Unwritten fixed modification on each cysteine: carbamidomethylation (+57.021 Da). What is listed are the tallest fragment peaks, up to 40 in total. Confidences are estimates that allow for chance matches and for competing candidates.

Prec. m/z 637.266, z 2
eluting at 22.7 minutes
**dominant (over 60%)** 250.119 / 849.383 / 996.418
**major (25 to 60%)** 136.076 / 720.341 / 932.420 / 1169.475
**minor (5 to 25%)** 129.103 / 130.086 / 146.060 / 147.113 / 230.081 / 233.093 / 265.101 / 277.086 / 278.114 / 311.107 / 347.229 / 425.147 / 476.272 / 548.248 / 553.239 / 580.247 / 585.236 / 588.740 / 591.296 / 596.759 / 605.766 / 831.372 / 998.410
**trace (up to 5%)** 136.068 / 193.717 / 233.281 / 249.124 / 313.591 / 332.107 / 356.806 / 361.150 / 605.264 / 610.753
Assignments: y1-H2O 129.103, y1-NH3 130.086, imm. Y 136.076, y1 147.113, a2 250.119, int. M(ox)E 277.086, b2 278.114, int. YM(ox) 311.107, int. DES 332.107, y3 347.229, b3-CH4SO 361.150, b3 425.147, y4 476.272, y9-CH4SO(2+) 548.248, y9(2+) 580.247, y5 591.296, prec-CH4SO(2+) 605.264, prec-CH4SO(2+)+i 605.766, y6 720.341, y7-H2O 831.372, y7 849.383, y8-CH4SO 932.420, y8 996.418
Match: NYM(ox)EEDESLK
Certainty: confident, 99%
Chemical formula: C52H80N12O23S
Bond coverage: 8 of 9
From protein: Uncharacterized protein C8orf34 (C8orf34, Q49A92)
Species: Homo sapiens
Precursor neutral mass: 1272.517 Da

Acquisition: The sample was obtained from Homo sapiens. Protein cleavage by trypsin. The technique used to fragment the peptides was HCD.